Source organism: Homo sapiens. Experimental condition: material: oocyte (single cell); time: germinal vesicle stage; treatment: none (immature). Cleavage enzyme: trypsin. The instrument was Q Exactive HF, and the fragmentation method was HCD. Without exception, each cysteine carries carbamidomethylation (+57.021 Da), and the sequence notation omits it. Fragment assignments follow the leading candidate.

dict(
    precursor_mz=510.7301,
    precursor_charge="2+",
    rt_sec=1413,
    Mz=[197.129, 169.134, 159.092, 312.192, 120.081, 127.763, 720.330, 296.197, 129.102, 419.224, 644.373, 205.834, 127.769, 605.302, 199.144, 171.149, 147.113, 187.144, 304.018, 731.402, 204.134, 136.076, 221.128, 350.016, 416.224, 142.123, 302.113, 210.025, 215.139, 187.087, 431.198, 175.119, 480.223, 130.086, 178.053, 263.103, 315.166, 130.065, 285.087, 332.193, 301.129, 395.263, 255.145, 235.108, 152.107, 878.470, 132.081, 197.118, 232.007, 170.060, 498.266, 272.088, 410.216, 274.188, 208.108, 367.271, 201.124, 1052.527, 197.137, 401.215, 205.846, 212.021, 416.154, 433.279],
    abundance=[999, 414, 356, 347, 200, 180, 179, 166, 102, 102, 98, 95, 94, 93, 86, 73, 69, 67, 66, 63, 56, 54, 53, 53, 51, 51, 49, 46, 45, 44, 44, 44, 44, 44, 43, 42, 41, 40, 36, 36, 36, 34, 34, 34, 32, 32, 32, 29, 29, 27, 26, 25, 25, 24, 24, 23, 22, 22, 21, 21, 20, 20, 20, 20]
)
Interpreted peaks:
129.10 y(1)-H2O
130.09 y(1)-NH3
147.11 y(1)
159.09 immonium W
204.13 y(2)
301.13 b(3)
315.17 y(3)-NH3
332.19 y(3)
401.22 y(4)-H2O
416.15 b(4)
419.22 y(4)
605.30 y(5)
720.33 y(6)
Putative peptide: GGWDWSQGK (0.99)
Molecular formula: C46H61N13O14; Calculated monoisotopic mass: 1019.4461 Da; Precursor error: -0.4 ppm; Intensity explained: 21%; Source protein: Sperm-egg fusion protein Juno (IZUMO1R, A6ND01); Location: 155-163; Taxon: Homo sapiens; Order taken from the database: G1-W3